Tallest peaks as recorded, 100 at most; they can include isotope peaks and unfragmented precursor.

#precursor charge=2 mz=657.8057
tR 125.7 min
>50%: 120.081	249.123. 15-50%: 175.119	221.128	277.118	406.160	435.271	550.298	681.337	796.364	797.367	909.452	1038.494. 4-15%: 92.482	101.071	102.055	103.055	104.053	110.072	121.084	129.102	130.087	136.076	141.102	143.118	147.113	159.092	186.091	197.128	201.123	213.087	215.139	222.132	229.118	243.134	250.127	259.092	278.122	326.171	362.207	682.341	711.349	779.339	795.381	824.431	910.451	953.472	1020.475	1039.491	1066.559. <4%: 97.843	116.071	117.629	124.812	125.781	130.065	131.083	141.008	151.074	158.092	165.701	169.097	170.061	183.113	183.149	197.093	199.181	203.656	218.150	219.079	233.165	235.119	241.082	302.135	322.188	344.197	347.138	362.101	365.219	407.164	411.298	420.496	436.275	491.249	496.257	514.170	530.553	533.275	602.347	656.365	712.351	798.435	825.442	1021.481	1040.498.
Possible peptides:
  FEESNWSLFR	good, 90%
Mods: none
Error: -5.5 ppm
Backbone bonds with an ion: 5 of 9
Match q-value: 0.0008
Protein: Protein kinase domain-containing protein (LOC127370456, A0A8C4DFK2)
Residues: 934-943
Protein's organism: Dicentrarchus labrax
Precursor neutral mass: 1313.597 Da
Ions assigned:
y(1) +R: 175.119
y(2) +F: 322.188
y(3) +L: 435.271
y(7): 909.452
y(8) +E: 1038.494
b(2) +FE: 277.118
b(3) +E: 406.160
y(1)-NH3: 158.092
a(2): 249.123
SL-H2O internal: 183.113
SL internal: 201.123
EE-H2O internal: 241.082
EE internal: 259.092
imm. E: 102.055
imm. F: 120.081
imm. W: 159.092
imm. F 13C: 121.084
a(2) 13C: 250.127
b(2) 13C: 278.122
b(3) 13C: 407.164
y(3) 13C: 436.275
y(7) 13C: 910.451
y(8) 13C: 1039.491
y(8) 13C2: 1040.498

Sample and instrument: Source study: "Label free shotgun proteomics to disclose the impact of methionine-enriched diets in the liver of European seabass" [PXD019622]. The origin of the sample is Dicentrarchus labrax. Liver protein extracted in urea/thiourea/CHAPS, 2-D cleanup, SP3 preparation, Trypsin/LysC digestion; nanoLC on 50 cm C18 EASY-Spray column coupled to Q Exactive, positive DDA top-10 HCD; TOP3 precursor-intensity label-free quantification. Experimental condition: material: liver; time: 85 days of feeding. Digestion enzyme: trypsin. Instrument used: Q Exactive.